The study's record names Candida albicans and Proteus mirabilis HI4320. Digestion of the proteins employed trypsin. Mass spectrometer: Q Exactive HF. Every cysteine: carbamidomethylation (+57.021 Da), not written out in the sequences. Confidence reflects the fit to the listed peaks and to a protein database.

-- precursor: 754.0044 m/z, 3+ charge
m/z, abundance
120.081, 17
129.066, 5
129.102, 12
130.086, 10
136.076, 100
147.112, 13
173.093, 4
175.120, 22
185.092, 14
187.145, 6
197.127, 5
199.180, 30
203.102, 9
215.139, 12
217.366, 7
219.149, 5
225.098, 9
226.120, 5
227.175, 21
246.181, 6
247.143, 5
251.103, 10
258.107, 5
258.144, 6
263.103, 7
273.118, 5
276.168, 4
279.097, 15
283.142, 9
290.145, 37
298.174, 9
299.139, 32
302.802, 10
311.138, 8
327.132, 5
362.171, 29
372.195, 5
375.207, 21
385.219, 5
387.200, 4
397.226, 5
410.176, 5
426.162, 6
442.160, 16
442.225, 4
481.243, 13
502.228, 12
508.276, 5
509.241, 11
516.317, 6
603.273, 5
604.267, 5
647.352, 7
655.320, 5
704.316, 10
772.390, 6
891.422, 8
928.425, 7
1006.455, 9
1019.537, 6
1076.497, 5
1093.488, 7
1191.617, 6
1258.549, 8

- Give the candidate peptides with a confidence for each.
  1) YYDYFIHSGSVSHTTPDDR, 0.99

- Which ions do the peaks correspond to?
  y1 = 175.120, y2 = 290.145, y4 = 502.228, y5 = 603.273, y6 = 704.316, y8 = 928.425, y12 = 1258.549, b2 = 327.132, b3 = 442.160, y2-NH3 = 273.118, a2 = 299.139, F immonium = 120.081, Y immonium = 136.076